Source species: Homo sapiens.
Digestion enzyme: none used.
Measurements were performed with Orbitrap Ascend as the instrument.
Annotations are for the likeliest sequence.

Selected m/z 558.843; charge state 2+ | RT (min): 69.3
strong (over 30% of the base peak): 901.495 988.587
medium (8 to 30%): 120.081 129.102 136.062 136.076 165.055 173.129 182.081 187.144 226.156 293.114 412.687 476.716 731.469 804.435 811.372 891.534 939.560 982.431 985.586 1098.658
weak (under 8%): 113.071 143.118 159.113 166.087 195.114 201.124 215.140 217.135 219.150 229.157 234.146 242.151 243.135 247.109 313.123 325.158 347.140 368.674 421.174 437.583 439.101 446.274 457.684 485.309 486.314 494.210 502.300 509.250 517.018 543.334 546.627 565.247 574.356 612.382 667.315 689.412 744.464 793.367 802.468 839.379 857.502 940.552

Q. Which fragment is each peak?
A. 574.356 [y5], 744.464 [y7], 891.534 [y8], 446.274 [y8 2+], 988.587 [y9], 226.156 [b2], 543.334 [b5], 985.586 [b9], 242.151 [y2-H2O], 243.135 [y2-NH3], 120.081 [F immonium]

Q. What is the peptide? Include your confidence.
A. KPFGLKVSQL
Assignment confidence: firm

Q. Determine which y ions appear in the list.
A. y5, y7, y8 and y9.

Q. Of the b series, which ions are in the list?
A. b2, b5 and b9.

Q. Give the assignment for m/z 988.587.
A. m/z: 988.587 | Ion: y9 | Description: the last 9 residues (PFGLKVSQL), charge 1+

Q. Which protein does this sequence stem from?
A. Fatty acid synthase (FASN, P49327), residues 528 to 537.